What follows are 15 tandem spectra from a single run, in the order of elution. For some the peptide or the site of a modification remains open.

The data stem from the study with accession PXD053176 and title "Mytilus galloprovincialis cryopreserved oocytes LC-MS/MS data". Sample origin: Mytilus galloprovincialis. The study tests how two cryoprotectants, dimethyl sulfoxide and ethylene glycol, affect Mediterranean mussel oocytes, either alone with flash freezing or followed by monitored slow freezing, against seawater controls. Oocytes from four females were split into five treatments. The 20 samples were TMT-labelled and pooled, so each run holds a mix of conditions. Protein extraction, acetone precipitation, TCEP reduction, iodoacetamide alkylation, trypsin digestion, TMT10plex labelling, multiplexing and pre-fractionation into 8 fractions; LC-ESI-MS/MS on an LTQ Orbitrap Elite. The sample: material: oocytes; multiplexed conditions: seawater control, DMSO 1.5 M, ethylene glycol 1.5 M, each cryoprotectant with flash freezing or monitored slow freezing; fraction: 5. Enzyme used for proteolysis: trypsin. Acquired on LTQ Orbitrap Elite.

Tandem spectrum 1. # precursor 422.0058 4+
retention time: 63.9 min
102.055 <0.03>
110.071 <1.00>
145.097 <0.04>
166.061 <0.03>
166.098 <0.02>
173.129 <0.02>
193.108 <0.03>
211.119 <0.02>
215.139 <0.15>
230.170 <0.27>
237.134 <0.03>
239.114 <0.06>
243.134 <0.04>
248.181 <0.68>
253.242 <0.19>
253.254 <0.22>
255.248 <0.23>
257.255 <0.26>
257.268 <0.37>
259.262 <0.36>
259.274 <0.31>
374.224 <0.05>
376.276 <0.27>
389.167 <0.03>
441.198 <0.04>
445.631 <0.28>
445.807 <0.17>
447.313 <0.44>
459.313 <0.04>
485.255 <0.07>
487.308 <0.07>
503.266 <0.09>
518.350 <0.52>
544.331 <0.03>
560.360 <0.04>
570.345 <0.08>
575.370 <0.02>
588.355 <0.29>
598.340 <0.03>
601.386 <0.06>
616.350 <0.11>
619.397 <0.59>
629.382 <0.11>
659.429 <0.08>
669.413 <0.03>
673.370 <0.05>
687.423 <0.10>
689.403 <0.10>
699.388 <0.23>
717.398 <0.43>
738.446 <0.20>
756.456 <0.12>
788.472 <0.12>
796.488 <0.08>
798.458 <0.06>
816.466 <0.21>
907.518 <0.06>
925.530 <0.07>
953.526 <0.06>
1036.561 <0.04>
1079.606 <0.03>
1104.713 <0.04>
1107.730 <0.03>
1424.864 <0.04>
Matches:
* (+229.16)-IEGSLTVHTAAK(+229.16), probability 80%
* (+229.16)-IEGSTLVHTAAK(+229.16), probability 15%
The peaks leave doubt about the order of one residue pair.
Precursor neutral mass: 1683.994 Da
Interpreted peaks, taking the likeliest candidate:
102.06 → imm. E
110.07 → imm. H
230.17 → intact tag
376.28 → y1
447.31 → y2
518.35 → y3
588.36 → a4
598.34 → b4-H2O
601.39 → y4-H2O
616.35 → b4
619.40 → y4
738.45 → y5-H2O
756.46 → y5

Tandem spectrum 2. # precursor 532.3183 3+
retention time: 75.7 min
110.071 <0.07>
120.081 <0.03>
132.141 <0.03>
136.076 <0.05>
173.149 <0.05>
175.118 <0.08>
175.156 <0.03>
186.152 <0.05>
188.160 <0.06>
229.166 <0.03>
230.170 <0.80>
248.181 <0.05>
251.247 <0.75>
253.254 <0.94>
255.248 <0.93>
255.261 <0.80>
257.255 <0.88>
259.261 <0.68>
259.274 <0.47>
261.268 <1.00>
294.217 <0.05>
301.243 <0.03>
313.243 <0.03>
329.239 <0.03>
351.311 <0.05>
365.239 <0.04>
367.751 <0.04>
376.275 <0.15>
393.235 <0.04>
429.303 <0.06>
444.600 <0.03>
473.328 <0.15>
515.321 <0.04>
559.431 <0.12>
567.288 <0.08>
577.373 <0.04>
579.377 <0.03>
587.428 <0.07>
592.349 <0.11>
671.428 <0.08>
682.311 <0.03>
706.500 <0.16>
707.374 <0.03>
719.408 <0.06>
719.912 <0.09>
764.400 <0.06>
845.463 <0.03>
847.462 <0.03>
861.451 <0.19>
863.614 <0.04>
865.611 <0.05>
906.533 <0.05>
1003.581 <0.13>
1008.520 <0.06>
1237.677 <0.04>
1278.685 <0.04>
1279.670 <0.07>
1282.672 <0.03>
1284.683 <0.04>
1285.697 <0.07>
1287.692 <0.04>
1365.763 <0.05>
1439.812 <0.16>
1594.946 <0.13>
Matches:
* (+229.16)-K(+229.16)FPGDSEK(+229.16), probability 90%
Mods: a TMT 6/10/11-plex tag on the N-terminus, a TMT 6/10/11-plex tag on K1 and a TMT 6/10/11-plex tag on K8; Chemical formula: C64[13C]12H122N13[15N]3O20; Precursor neutral mass: 1593.933 Da; Stretches of unproven order: S6-E7
Interpreted peaks:
120.08 → imm. F
230.17 → intact tag
294.22 → b1 2+
367.75 → b2 2+
376.28 → y1
559.43 → a1
587.43 → b1
592.35 → y3
706.50 → a2
707.37 → y4
764.40 → y5
861.45 → y6
1008.52 → y7
1594.95 → parent

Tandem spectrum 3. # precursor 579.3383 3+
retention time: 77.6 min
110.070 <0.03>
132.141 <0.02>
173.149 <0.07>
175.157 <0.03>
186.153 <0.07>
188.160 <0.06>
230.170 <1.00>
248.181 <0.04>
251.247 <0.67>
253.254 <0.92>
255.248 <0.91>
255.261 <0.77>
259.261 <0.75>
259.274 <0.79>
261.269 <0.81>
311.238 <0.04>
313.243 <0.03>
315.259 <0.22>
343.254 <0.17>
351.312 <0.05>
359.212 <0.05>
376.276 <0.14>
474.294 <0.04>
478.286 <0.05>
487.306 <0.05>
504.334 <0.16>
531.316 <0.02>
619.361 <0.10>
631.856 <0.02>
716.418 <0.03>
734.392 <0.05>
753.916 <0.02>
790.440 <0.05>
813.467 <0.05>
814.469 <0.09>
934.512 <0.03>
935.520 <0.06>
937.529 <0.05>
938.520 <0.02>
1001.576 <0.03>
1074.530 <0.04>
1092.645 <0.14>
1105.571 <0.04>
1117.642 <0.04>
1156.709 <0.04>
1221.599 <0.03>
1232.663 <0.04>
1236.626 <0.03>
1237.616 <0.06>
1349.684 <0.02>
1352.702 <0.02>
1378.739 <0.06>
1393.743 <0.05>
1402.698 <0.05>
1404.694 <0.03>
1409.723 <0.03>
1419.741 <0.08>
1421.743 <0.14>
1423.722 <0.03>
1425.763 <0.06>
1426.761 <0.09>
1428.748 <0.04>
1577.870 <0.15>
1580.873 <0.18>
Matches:
* (+229.16)-LMGNK(+229.16)DDQK(+229.16), probability 90%
Mods: a TMT 6/10/11-plex tag on the N-terminus, a TMT 6/10/11-plex tag on K5 and a TMT 6/10/11-plex tag on K9; Chemical formula: C66[13C]12H133N16[15N]3O22S; Precursor neutral mass: 1734.993 Da; Stretches of unproven order: N4-K5
Interpreted peaks:
230.17 → intact tag
315.26 → a1
343.25 → b1
376.28 → y1
474.29 → b2
487.31 → y2-NH3
504.33 → y2
531.32 → b3
619.36 → y3
631.86 → y7 2+
734.39 → y4
1117.64 → b6
1232.66 → b7
1393.74 → y8

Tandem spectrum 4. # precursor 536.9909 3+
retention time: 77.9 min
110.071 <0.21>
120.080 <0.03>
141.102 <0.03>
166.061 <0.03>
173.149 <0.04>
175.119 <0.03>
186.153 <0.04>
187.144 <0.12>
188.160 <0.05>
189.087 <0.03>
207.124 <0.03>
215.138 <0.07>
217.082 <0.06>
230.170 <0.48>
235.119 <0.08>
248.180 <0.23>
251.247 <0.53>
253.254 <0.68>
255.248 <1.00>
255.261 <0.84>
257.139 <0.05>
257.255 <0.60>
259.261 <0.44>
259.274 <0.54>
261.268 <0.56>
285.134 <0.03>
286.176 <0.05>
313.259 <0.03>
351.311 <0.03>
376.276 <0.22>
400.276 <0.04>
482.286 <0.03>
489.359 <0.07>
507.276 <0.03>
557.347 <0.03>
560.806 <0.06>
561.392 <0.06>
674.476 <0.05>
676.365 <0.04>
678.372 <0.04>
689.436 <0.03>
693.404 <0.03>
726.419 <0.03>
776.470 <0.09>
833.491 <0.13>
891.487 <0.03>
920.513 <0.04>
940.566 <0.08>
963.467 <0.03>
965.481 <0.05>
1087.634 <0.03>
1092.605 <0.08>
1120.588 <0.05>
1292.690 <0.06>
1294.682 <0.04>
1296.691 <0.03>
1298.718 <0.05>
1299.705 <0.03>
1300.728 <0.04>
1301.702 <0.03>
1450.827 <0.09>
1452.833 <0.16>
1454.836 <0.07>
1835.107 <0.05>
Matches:
* (+229.16)-MK(+229.16)DSAEIK(+229.16), probability 90%
Mods: a TMT 6/10/11-plex tag on the N-terminus, a TMT 6/10/11-plex tag on K2 and a TMT 6/10/11-plex tag on K8; Chemical formula: C62[13C]12H128N13[15N]3O20S; Precursor neutral mass: 1607.951 Da; Stretches of unproven order: M1-K2, A5-E6
Interpreted peaks:
230.17 → intact tag
376.28 → y1
489.36 → y2
560.81 → b6 2+
689.44 → y4
776.47 → y5
833.49 → b3
891.49 → y6
920.51 → b4
1092.61 → a6
1120.59 → b6

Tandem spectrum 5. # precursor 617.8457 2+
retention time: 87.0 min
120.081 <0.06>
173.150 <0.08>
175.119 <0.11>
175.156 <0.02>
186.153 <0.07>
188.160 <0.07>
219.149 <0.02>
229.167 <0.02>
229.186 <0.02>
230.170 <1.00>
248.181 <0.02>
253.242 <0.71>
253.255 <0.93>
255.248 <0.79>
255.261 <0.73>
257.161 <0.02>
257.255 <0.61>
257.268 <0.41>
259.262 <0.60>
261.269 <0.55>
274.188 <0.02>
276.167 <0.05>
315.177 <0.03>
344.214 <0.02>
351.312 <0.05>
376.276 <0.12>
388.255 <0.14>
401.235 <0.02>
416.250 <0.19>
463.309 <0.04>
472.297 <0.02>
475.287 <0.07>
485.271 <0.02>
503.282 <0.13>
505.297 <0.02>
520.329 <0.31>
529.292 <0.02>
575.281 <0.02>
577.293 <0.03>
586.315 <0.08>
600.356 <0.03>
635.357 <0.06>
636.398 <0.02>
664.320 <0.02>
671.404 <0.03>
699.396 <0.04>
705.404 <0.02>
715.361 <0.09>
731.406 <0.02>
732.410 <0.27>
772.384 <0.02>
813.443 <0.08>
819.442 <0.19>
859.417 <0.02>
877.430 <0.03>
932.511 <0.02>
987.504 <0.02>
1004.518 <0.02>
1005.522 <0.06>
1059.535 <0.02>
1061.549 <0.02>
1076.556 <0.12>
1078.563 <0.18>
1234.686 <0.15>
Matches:
* (+229.16)-WSPDGSK(+229.16), probability 99%
Mods: a TMT 6/10/11-plex tag on the N-terminus and a TMT 6/10/11-plex tag on K7; Chemical formula: C50[13C]8H89N11[15N]2O16; Precursor neutral mass: 1233.677 Da; Stretches of unproven order: none
Interpreted peaks:
230.17 → intact tag
376.28 → y1
388.26 → a1
416.25 → b1
463.31 → y2
475.29 → a2
485.27 → b2-H2O
503.28 → b2
520.33 → y3
635.36 → y4
715.36 → b4
732.41 → y5
772.38 → b5
819.44 → y6
859.42 → b6
1234.69 → parent

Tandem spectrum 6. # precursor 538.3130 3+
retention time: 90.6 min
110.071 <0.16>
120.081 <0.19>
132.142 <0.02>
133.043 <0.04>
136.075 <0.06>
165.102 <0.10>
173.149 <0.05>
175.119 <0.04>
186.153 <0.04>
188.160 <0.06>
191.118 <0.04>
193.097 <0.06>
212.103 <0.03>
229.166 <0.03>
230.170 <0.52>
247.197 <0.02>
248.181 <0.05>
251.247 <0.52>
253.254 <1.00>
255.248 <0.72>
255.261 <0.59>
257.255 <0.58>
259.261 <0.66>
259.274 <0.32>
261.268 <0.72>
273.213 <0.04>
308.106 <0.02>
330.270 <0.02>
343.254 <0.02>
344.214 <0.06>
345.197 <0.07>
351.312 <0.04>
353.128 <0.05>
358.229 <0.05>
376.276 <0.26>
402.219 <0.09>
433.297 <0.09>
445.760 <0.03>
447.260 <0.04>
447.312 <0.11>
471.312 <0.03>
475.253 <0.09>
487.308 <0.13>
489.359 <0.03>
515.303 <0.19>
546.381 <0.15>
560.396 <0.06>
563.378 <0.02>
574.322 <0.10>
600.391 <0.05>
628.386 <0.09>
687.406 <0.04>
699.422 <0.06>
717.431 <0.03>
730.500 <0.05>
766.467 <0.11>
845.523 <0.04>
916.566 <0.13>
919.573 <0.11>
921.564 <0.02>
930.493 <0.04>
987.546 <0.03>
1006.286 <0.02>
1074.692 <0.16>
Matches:
* (+229.16)-NMVIQDHIGK(+229.16), probability 90%
Mods: a TMT 6/10/11-plex tag on the N-terminus and a TMT 6/10/11-plex tag on K10; Chemical formula: C65[13C]8H123N17[15N]2O19S; Precursor neutral mass: 1611.917 Da; Stretches of unproven order: Q5-D6
Interpreted peaks:
110.07 → imm. H
230.17 → intact tag
344.21 → b1
376.28 → y1
433.30 → y2
447.26 → a2
475.25 → b2
546.38 → y3
574.32 → b3
687.41 → b4
930.49 → b6

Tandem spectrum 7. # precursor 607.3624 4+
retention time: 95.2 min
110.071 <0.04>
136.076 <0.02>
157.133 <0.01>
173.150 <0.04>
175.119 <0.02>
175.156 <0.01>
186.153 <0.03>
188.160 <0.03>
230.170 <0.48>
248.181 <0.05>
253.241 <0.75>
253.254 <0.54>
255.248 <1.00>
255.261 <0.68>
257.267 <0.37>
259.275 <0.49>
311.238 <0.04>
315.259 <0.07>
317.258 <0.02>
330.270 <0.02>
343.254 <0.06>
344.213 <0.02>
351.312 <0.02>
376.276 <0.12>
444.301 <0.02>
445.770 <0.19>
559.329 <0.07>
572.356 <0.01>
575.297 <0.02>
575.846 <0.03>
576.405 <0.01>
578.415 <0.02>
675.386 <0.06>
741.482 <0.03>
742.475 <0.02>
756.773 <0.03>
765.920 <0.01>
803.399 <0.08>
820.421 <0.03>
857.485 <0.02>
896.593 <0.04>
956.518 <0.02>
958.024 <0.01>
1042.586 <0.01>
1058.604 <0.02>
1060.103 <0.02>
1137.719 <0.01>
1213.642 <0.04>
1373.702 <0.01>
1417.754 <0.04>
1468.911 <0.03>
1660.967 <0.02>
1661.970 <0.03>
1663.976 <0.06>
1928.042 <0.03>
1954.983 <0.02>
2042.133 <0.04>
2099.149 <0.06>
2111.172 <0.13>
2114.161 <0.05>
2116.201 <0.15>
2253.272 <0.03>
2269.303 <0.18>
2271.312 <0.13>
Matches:
* (+229.16)-LTDEDK(+229.16)EQIYK(+229.16)K(+229.16), probability 90%
Mods: a TMT 6/10/11-plex tag on the N-terminus, a TMT 6/10/11-plex tag on K6, a TMT 6/10/11-plex tag on K11 and a TMT 6/10/11-plex tag on K12; Chemical formula: C98[13C]16H188N20[15N]4O32; Precursor neutral mass: 2425.420 Da; Stretches of unproven order: E4-D5, K6-Q8, Y10-K11
Interpreted peaks:
136.08 → imm. Y
230.17 → intact tag
315.26 → a1
343.25 → b1
376.28 → y1
444.30 → b2
559.33 → b3
765.92 → b9 2+
803.40 → b5
896.59 → y3
1042.59 → y11 2+
1417.75 → b8

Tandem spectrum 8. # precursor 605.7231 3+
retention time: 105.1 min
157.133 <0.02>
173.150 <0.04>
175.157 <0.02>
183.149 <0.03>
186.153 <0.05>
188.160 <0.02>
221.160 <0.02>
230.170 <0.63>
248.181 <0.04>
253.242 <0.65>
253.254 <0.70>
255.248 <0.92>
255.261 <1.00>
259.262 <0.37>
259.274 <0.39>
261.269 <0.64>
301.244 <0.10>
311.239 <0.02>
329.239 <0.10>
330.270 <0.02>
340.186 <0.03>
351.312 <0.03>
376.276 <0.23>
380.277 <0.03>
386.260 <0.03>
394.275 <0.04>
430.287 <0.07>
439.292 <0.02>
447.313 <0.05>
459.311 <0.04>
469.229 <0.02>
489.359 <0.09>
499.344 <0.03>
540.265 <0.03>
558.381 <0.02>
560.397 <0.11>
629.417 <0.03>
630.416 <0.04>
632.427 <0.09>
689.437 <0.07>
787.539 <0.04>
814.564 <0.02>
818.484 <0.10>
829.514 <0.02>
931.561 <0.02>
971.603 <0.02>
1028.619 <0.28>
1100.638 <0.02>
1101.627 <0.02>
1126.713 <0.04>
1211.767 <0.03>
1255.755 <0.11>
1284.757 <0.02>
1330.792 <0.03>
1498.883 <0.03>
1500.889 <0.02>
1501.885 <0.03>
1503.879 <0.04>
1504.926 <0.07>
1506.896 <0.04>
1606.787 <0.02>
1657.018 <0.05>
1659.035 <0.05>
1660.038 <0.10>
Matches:
* (+229.16)-VTK(+229.16)PIEEALK(+229.16), probability 99%
Mods: a TMT 6/10/11-plex tag on the N-terminus, a TMT 6/10/11-plex tag on K3 and a TMT 6/10/11-plex tag on K10; Chemical formula: C75[13C]12H150N15[15N]3O22; Precursor neutral mass: 1814.147 Da; Stretches of unproven order: none
Interpreted peaks:
230.17 → intact tag
301.24 → a1
329.24 → b1
376.28 → y1
394.28 → b3 2+
430.29 → b2
489.36 → y2
499.34 → b5 2+
560.40 → y3
689.44 → y4
787.54 → b3
818.48 → y5
931.56 → y6
1028.62 → y7
1126.71 → b6
1255.76 → b7

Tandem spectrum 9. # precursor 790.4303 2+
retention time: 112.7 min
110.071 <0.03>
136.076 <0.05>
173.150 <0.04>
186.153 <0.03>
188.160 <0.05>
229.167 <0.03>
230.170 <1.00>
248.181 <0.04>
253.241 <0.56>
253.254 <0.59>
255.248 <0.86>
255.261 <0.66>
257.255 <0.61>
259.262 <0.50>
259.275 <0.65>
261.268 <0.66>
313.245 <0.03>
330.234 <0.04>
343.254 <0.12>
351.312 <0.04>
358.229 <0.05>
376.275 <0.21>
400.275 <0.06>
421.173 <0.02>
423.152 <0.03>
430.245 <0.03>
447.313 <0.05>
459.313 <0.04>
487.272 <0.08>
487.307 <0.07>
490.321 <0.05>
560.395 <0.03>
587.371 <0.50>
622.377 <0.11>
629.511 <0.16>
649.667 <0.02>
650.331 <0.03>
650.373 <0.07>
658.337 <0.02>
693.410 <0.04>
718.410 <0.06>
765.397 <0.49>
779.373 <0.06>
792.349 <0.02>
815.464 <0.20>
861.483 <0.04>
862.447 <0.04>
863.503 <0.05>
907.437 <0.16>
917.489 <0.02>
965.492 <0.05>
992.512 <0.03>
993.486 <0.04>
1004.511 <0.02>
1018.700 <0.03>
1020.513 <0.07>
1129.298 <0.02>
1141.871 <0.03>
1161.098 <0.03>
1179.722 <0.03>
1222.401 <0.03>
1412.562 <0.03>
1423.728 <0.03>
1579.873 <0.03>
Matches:
* (+229.16)-LGSYDPMPNK(+229.16), probability 99%
Mods: a TMT 6/10/11-plex tag on the N-terminus and a TMT 6/10/11-plex tag on K10; Chemical formula: C65[13C]8H116N14[15N]2O20S; Precursor neutral mass: 1578.846 Da; Stretches of unproven order: none
Interpreted peaks:
136.08 → imm. Y
230.17 → intact tag
343.25 → b1
376.28 → y1
400.28 → b2
423.15 → internal-GSYD
459.31 → a3
487.31 → b3
490.32 → y2
587.37 → y3
622.38 → a4
650.37 → b4
718.41 → y4
765.40 → b5
815.46 → y5
862.45 → b6
965.49 → a7
993.49 → b7

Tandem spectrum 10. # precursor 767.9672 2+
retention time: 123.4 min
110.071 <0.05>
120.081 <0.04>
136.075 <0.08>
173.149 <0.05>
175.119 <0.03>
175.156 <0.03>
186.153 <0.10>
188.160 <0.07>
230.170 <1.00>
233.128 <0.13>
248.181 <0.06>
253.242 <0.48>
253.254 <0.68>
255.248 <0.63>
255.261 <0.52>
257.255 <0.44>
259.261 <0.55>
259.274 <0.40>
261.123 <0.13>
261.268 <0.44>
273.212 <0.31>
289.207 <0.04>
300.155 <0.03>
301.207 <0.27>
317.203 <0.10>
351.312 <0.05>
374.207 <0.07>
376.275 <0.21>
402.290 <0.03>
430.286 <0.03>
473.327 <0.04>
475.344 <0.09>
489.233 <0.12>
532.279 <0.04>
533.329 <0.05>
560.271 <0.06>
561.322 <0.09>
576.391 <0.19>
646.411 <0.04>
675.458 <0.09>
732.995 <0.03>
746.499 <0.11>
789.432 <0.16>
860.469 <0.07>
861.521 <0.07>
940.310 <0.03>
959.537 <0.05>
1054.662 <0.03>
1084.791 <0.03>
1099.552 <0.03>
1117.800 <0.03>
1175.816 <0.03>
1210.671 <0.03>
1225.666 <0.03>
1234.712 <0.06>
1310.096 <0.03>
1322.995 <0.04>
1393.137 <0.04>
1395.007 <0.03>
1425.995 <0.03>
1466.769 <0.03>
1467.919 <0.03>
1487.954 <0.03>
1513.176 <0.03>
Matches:
* (+229.16)-APYLDAVTVK(+229.16), probability 99%
Mods: a TMT 6/10/11-plex tag on the N-terminus and a TMT 6/10/11-plex tag on K10; Chemical formula: C66[13C]8H121N13[15N]2O19; Precursor neutral mass: 1533.920 Da; Stretches of unproven order: P2-Y3
Interpreted peaks:
136.08 → imm. Y
230.17 → intact tag
273.21 → a1
300.16 → internal-LDA
301.21 → b1
374.21 → internal-PYL
376.28 → y1
475.34 → y2
489.23 → internal-PYLD
533.33 → a3
560.27 → internal-PYLDA
561.32 → b3
576.39 → y3
675.46 → y4
746.50 → y5
789.43 → b5
860.47 → b6
861.52 → y6
959.54 → b7
1234.71 → y9

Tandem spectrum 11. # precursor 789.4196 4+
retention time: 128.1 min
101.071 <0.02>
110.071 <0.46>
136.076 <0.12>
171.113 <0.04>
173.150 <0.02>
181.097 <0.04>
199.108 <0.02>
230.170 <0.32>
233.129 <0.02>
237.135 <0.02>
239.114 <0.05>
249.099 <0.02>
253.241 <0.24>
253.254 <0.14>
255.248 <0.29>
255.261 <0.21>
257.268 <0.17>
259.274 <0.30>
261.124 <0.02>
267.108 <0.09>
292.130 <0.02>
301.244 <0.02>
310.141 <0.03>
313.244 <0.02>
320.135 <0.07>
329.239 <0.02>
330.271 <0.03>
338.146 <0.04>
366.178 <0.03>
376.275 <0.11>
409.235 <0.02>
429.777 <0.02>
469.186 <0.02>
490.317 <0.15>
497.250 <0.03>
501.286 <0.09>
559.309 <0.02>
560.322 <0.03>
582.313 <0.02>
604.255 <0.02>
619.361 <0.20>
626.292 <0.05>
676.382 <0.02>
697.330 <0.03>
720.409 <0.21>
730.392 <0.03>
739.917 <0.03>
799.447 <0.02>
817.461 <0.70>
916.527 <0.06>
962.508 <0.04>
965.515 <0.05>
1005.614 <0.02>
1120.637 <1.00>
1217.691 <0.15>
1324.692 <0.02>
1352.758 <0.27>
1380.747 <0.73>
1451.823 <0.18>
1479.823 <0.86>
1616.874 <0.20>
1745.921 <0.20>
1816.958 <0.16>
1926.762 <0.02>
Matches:
* (+229.16)-VGDK(+229.16)FDPYVHEAMYQVPTENK(+229.16), probability 99%
Mods: a TMT 6/10/11-plex tag on the N-terminus, a TMT 6/10/11-plex tag on K4 and a TMT 6/10/11-plex tag on K21; Chemical formula: C135[13C]12H223N30[15N]3O41S; Precursor neutral mass: 3153.649 Da; Stretches of unproven order: G2-D3, M13-Q15
Interpreted peaks:
101.07 → imm. Q
110.07 → imm. H
136.08 → imm. Y
171.11 → internal-PT-CO
181.10 → internal-PT-H2O
199.11 → internal-PT
230.17 → intact tag
233.13 → internal-PY-CO
237.14 → internal-VH
239.11 → internal-HE-CO
249.10 → internal-HE-H2O
261.12 → internal-PY
267.11 → internal-HE
292.13 → internal-YQ
301.24 → a1
320.14 → internal-HEA-H2O
329.24 → b1
338.15 → internal-HEA
366.18 → internal-VHE
376.28 → y1
409.24 → y5 2+
429.78 → b4 2+
469.19 → internal-HEAM
490.32 → y2
497.25 → internal-PYVH
501.29 → b3
619.36 → y3
626.29 → internal-PYVHE
697.33 → internal-PYVHEA
720.41 → y4
799.45 → y5-H2O
817.46 → y5
916.53 → y6
1005.61 → b5
1120.64 → b6
1217.69 → b7
1352.76 → a8
1380.75 → b8
1451.82 → a9
1479.82 → b9
1616.87 → b10
1745.92 → b11
1816.96 → b12

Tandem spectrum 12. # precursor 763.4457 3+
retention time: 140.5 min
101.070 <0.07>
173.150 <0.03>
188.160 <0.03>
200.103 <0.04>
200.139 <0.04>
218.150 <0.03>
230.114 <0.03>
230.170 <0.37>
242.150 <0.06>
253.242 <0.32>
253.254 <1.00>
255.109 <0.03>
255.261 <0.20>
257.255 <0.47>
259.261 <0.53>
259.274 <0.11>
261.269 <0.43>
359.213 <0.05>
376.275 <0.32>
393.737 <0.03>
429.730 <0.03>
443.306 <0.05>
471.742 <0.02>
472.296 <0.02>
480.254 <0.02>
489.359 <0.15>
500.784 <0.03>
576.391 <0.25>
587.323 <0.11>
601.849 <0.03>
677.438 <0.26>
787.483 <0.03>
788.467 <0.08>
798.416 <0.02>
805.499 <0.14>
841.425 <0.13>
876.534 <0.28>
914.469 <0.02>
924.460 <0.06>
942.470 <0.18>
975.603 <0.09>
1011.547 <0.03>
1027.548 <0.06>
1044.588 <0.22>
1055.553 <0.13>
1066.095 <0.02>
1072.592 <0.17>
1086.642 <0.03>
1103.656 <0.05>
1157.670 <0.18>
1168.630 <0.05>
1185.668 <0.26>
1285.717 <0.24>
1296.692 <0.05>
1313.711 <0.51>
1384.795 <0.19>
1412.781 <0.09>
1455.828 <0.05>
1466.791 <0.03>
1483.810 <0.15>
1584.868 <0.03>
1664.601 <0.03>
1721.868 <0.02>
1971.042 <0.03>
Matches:
* (+229.16)-EIDRDTLIQVAQTSLK(+229.16), probability 99%
Mods: a TMT 6/10/11-plex tag on the N-terminus and a TMT 6/10/11-plex tag on K16; Chemical formula: C94[13C]8H176N24[15N]2O32; Precursor neutral mass: 2287.315 Da; Stretches of unproven order: R4-D5
Interpreted peaks:
101.07 → imm. Q
200.10 → internal-AQ
230.11 → internal-QT
230.17 → intact tag
242.15 → internal-IQ
359.21 → b1
376.28 → y1
429.73 → b5 2+
471.74 → b6-NH3 2+
472.30 → b2
480.25 → b6 2+
489.36 → y2
576.39 → y3
587.32 → b3
677.44 → y4
787.48 → y5-H2O
788.47 → y5-NH3
805.50 → y5
841.43 → b5-NH3
876.53 → y6
942.47 → b6-NH3
975.60 → y7
1044.59 → a7
1055.55 → b7-NH3
1072.59 → b7
1086.64 → y8-NH3
1103.66 → y8
1157.67 → a8
1168.63 → b8-NH3
1185.67 → b8
1296.69 → b9-NH3
1313.71 → b9
1384.80 → a10
1412.78 → b10
1466.79 → b11-NH3

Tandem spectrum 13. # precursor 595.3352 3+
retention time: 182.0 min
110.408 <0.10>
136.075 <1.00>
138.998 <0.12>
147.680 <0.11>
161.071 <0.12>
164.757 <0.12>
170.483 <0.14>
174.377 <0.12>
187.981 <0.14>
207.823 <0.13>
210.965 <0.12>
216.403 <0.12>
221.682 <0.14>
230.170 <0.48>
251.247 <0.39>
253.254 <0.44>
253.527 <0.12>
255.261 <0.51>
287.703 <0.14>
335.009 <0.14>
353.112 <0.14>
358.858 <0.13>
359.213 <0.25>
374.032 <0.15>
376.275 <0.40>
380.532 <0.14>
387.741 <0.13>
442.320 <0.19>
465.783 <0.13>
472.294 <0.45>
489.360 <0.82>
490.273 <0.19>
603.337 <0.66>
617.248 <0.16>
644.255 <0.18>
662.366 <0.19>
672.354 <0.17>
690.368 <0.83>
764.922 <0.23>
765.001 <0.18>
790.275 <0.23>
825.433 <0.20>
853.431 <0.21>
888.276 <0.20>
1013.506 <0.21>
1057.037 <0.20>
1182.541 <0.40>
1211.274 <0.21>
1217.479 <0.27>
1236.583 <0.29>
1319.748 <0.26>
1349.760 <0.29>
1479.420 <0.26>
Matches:
* (+229.16)-ELMSYVDDILK(+229.16), probability 99%
Mods: a TMT 6/10/11-plex tag on the N-terminus and a TMT 6/10/11-plex tag on K11; Chemical formula: C75[13C]8H136N14[15N]2O24S; Precursor neutral mass: 1782.984 Da; Stretches of unproven order: V6-I9
Interpreted peaks:
136.08 → imm. Y
230.17 → intact tag
359.21 → b1
376.28 → y1
472.29 → b2
489.36 → y2
603.34 → b3
672.35 → b4-H2O
690.37 → b4
825.43 → a5
853.43 → b5

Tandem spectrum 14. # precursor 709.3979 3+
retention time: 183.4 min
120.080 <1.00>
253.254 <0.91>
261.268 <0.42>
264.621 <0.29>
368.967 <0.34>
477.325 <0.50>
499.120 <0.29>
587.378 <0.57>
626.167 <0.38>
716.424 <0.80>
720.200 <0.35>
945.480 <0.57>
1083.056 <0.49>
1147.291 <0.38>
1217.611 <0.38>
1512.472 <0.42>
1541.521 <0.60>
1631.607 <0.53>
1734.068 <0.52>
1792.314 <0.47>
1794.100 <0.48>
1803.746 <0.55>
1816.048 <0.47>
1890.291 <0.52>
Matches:
* (+229.16)-MLLENDTFLTELTK(+229.16), probability 90%
Mods: a TMT 6/10/11-plex tag on the N-terminus and a TMT 6/10/11-plex tag on K14; Chemical formula: C90[13C]8H162N18[15N]2O29S; Precursor neutral mass: 2125.172 Da; Stretches of unproven order: M1-L3, N5-D6, T7-L12, T13-K14
Interpreted peaks:
120.08 → imm. F
477.33 → y2
587.38 → b3
716.42 → b4
945.48 → b6

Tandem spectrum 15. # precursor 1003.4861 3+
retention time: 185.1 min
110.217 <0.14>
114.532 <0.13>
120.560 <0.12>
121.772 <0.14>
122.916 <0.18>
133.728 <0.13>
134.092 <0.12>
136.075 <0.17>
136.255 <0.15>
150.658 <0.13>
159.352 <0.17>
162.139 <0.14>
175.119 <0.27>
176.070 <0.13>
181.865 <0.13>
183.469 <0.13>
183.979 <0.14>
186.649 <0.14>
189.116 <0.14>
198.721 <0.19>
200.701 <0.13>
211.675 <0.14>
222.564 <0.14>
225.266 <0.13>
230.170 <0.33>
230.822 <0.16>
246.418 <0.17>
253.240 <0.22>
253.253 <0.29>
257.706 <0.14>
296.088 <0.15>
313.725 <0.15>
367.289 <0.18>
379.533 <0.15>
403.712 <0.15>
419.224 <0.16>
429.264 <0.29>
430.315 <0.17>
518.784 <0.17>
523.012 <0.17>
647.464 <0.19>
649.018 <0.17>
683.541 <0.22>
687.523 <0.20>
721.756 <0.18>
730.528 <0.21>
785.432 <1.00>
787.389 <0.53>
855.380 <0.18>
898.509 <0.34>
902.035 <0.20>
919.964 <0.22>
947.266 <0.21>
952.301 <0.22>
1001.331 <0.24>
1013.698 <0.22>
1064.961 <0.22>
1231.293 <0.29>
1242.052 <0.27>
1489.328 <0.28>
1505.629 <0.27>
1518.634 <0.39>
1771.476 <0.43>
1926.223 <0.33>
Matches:
* (+229.16)-QALQDLLTEYMNNAGNSEPSEGLER, probability 60%
Precursor neutral mass: 3007.436 Da
Interpreted peaks:
136.08 → imm. Y
175.12 → y1
230.17 → intact tag
429.26 → b2
785.43 → b5
787.39 → y7
898.51 → b6